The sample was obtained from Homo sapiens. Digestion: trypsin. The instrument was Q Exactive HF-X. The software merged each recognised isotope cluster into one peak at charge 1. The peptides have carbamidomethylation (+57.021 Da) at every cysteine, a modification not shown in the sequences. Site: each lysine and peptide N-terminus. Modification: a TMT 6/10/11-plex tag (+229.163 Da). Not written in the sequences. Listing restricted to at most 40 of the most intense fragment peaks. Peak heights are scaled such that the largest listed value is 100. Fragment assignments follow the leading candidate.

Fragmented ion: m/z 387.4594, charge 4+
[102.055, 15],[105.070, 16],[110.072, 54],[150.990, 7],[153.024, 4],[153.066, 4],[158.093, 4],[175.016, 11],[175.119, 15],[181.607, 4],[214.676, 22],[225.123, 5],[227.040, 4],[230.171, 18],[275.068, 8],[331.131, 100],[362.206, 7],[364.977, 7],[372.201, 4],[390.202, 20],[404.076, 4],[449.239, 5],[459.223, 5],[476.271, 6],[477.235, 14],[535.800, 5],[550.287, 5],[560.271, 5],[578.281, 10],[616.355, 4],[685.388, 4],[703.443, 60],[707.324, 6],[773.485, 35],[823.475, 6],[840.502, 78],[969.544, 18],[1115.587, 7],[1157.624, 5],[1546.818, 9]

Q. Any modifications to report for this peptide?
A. Nope.

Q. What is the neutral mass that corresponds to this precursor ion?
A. In daltons, 1545.808, from (m/z − 1.00728) × 4.

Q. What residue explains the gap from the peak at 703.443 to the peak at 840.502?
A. That is a gap of 137.059, so it matches histidine (H) (residue mass 137.059).

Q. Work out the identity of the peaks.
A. 840.502 = y5, 703.443 = y4, 110.072 = imm(H), 390.202 = b1, 230.171 = cleaved tag, 969.544 = y6, 175.119 = y1, 102.055 = imm(E), 477.235 = b2, 578.281 = b3, 1546.818 = precursor, 362.206 = a1, 707.324 = b4, 823.475 = y5-NH3, 476.271 = y6-H2O²⁺, 1157.624 = y8, 449.239 = a2, 560.271 = b3-H2O, 535.800 = y7²⁺, 459.223 = b2-H2O, 550.287 = a3, 158.093 = y1-NH3

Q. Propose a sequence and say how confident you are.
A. CSTEHGNKR, confident, 99%

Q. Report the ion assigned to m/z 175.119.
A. The signal at m/z 175.119 corresponds to y1, namely the last residue (R), charge 1+.

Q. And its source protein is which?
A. YTH domain-containing family protein 1 (YTHDF1, Q9BYJ9), residues 412 to 420; the same sequence is also encoded elsewhere (other genes: 2).